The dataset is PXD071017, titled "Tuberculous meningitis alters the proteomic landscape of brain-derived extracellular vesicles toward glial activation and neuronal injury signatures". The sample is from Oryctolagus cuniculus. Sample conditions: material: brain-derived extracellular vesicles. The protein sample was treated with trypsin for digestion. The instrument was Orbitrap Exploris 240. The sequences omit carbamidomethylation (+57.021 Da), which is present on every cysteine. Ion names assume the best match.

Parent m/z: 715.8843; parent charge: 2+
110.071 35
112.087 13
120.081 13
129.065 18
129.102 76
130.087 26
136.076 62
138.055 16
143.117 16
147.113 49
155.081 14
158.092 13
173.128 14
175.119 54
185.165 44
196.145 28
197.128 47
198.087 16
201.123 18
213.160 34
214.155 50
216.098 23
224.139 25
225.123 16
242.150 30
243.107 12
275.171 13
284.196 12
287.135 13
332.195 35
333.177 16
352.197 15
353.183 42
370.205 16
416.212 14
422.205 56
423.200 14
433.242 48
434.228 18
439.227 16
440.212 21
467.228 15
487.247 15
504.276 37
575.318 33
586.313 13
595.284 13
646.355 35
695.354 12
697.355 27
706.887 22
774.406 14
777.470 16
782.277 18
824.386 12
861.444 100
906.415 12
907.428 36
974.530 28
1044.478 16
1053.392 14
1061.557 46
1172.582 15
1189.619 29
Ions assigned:
| m/z | ion |
|---|---|
| 129.065 | int GA |
| 129.102 | y1-H2O |
| 130.087 | y1-NH3 |
| 147.113 | y1 |
| 198.087 | int QS-H2O |
| 201.123 | y2-NH3 |
| 214.155 | a2 |
| 216.098 | int QS |
| 224.139 | b2-H2O |
| 225.123 | b2-NH3 |
| 242.150 | b2 |
| 275.171 | y3 |
| 287.135 | int SQA |
| 332.195 | y4 |
| 352.197 | b3-H2O |
| 353.183 | b3-NH3 |
| 370.205 | b3 |
| 416.212 | y5-NH3 |
| 433.242 | y5 |
| 439.227 | b4-H2O |
| 440.212 | b4-NH3 |
| 487.247 | y6-NH3 |
| 504.276 | y6 |
| 575.318 | y7 |
| 586.313 | y13-H2O++ |
| 646.355 | y8 |
| 706.887 | p-H2O++ |
| 774.406 | y9 |
| 861.444 | y10 |
| 974.530 | y11 |
| 1061.557 | y12 |
| 1172.582 | y13-NH3 |
| 1189.619 | y13 |
Peptide: QLQSISQAAATGGAK
Match confidence: secure
Modifications: none | Chemical formula: C59H103N19O22 | Calculated monoisotopic mass: 1429.7525 Da | Error: +1.1 ppm | Matched intensity: 57% | Bond coverage: 12 of 14 | From protein: Dynein heavy chain C-terminal domain-containing protein (A0A5F9D6B2) | Measured neutral mass: 1429.754 Da | Order not shown by the fragments: Q1-L2, G13-A14